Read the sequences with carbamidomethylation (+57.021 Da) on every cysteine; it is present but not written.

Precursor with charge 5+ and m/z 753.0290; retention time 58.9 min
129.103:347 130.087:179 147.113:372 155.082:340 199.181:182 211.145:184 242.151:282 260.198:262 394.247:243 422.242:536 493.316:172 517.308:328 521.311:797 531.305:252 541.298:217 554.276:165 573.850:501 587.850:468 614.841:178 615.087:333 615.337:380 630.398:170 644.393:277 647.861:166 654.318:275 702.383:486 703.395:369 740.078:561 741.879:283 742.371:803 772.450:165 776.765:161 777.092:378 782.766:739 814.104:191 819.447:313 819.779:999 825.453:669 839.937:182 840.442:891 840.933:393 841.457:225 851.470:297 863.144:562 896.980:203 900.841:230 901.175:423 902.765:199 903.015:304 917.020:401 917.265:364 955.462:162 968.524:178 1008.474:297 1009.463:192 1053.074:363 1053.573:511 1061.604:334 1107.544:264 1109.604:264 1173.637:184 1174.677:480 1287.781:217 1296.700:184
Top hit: PGPGLVKDSPLLLQQISAMRLHISQLQHENSILK (0.99)
Mods: none
Monoisotopic mass: 3760.0822 Da
Error: +7.0 ppm
Explained intensity: 55%
From protein: Dynactin subunit 1 (DCTN1, Q14203)
Residues: 1082-1115
Measured neutral mass: 3760.109 Da
Assigned peaks: 129.103 is y1-H2O, 130.087 is y1-NH3, 147.113 is y1, 155.082 is b2, 211.145 is PL internal, 242.151 is LQ internal, 260.198 is y2, 394.247 is a5, 422.242 is b5, 493.316 is a6, 521.311 is b6, 531.305 is b11 2+, 541.298 is y9 2+, 587.850 is b12 2+, 644.393 is b13 2+, 702.383 is y18 3+, 703.395 is y6, 740.078 is y19 3+, 772.450 is b15 2+, 782.766 is y20 3+, 825.453 is y21 3+, 851.470 is b9, 863.144 is y22 3+, 900.841 is y23 3+, 901.175 is y23 3+ M+1, 968.524 is y8, 1053.074 is y18 2+, 1053.573 is y18 2+ M+1, 1061.604 is b11, 1109.604 is y19 2+, 1173.637 is y20 2+, 1174.677 is b12, 1287.781 is b13, 1296.700 is y11

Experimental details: This sample is of Homo sapiens origin. These are HCD spectra.